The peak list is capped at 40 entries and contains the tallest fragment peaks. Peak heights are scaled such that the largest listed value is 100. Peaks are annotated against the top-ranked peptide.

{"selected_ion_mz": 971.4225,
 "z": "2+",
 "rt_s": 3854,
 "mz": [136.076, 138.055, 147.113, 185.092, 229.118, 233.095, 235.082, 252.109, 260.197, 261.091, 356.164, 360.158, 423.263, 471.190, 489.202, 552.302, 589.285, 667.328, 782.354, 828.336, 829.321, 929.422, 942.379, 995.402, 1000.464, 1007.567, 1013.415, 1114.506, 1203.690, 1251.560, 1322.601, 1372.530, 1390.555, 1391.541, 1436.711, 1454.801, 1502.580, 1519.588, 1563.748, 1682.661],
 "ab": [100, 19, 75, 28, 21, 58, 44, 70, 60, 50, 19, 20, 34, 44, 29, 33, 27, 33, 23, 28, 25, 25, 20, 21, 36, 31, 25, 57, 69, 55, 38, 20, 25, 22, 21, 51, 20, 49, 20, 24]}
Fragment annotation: 147.113: y1, 260.197: y2, 423.263: y3, 552.302: y4, 667.328: y5, 782.354: y6, 929.422: y7, 1000.464: y8, 1114.506: y9, 1251.560: y10, 1322.601: y11, 261.091: b2, 489.202: b4, 828.336: b7, 942.379: b8, 1013.415: b9, 1390.555: b12, 1519.588: b13, 1682.661: b14, 356.164: b3-H2O, 471.190: b4-H2O, 995.402: b9-H2O, 1372.530: b12-H2O, 233.095: a2, 229.118: int(LD), 252.109: int(HN), 360.158: int(MLD), 136.076: immonium Y
Ranking: {"EMLDMAHNAFDDEYLK": "firm, 99%"}
Molecular formula: C84H124N20O29S2
Error: +1.0 ppm
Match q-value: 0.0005
Protein's organism: Ovis aries
Neutral mass: 1940.830 Da
Peptide ends: one end was not made by the enzyme

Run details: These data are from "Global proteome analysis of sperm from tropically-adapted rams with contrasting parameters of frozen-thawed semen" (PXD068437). Organism(s): Ovis aries. Conditions of this sample: strain: hair sheep. Protease for the digest: trypsin. Acquisition instrument: Q Exactive Plus.